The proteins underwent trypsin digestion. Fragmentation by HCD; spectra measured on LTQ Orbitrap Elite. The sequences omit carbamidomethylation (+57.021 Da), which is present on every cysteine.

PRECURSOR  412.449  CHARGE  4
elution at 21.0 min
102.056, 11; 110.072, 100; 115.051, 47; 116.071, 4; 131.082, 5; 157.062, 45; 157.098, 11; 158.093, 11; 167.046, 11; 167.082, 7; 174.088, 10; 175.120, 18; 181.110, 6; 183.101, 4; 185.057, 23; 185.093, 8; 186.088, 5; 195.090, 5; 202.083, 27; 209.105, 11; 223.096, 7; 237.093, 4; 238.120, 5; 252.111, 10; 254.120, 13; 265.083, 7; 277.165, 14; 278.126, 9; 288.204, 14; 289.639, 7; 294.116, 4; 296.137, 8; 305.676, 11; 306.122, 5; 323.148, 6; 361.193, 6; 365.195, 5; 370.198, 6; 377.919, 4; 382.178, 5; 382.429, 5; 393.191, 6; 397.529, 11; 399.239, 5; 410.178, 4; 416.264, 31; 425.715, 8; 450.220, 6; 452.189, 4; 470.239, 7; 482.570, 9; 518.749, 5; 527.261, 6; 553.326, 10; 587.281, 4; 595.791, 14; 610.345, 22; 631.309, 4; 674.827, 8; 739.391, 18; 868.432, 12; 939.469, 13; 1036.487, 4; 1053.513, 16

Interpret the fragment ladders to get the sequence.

Taking the precursor at m/z 412.449 with its charge of 4+, we get a neutral mass of 1645.767 Da.

Start at 19.018 (water plus a proton) and follow the y series from the C-terminus:
y1 175.120: +156.102 = R
y2 288.204: +113.084 = L/I
y3 416.264: +128.060 = Q
y4 553.326: +137.062 = H
y5 610.345: +57.019 = G
y6 739.391: +129.046 = E
y7 868.432: +129.041 = E
y8 939.469: +71.037 = A
y9 1053.513: +114.044 = N
Step from the last y ion to MH+: 593.26 = an unassigned stretch

Sequence with mass gaps: [593.26 Da]NAEEGHQLR. Mass does not tell L from I, so L stands for either.

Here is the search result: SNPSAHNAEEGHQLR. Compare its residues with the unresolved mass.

Gap 593.26 -> SNPSAH (593.256)
Its calculated mass is 1645.756 Da, and the precursor gives 1645.767.

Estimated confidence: 0.99
Annotation:
110.072  imm H
416.264  y3
202.083  b2
185.057  b2-NH3
610.345  y5
175.120  y1
739.391  y6
1053.513  y9
288.204  y2
595.791  y10++
277.165  y4++
939.469  y8
868.432  y7
209.105  int AH
158.093  y1-NH3
305.676  y5++
102.056  imm E
397.529  y10+++
157.098  int PS-CO
174.088  a2
553.326  y4
252.111  int HN
278.126  int SAH-H2O
482.570  y13+++
296.137  int SAH
674.827  y12++
185.093  int PS
425.715  y7-H2O++
167.082  int PS-H2O
470.239  y8++
527.261  y9++
323.148  int AHN
450.220  y12+++
361.193  y6-H2O++
181.110  int AH-CO
393.191  int PSAH
370.198  y6++
399.239  y3-NH3
186.088  int NA
195.090  int GH
518.749  y9-NH3++
410.178  int SAHN
587.281  y10-NH3++
452.189  int HNAE
631.309  y11++
1036.487  y9-NH3